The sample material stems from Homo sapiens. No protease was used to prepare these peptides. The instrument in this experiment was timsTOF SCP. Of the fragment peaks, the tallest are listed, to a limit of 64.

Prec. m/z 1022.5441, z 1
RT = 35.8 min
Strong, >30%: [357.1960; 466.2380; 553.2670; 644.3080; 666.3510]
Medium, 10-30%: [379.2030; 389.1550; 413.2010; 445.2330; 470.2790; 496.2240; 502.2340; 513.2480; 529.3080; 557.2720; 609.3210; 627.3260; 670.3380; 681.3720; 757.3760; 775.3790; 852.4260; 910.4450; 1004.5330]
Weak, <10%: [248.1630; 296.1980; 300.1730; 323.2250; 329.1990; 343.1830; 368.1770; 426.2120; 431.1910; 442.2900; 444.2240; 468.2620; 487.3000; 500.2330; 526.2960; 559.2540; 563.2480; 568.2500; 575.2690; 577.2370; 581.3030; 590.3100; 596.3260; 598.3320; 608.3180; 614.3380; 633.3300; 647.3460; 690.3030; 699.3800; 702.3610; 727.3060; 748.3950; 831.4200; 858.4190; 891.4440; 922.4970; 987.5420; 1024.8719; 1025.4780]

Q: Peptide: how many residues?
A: Residue count: 9.

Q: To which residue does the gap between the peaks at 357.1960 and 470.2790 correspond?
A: The two peaks differ by 113.0830; this matches leucine or isoleucine (L/I), residue mass 113.0841.

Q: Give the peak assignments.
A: {"248.16": "y2 +TK", "379.20": "y3 +M", "466.24": "y4 +S", "553.27": "y5 +S", "666.35": "y6 +L", "852.43": "y7 +W", "357.20": "b3 +LGW", "470.28": "b4 +L", "775.38": "b7 +SSM", "891.44": "y8-H2O", "757.38": "b7-H2O", "858.42": "b8-H2O", "329.20": "a3", "442.29": "a4", "1004.53": "precursor-H2O", "300.17": "int WL", "444.22": "int GWLS"}

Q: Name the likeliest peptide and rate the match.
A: LGWLSSMTK [99%]

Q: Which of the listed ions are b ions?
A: b3, b4 and b7.

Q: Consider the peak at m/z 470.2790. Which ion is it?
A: m/z 470.2790 is labelled b4, which refers to the first 4 residues (LGWL), charge 1+.

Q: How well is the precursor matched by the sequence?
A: The calculated m/z equals 1022.5339; accordingly, the error equals +9.9 ppm.

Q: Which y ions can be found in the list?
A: y2, y3, y4, y5, y6 and y7.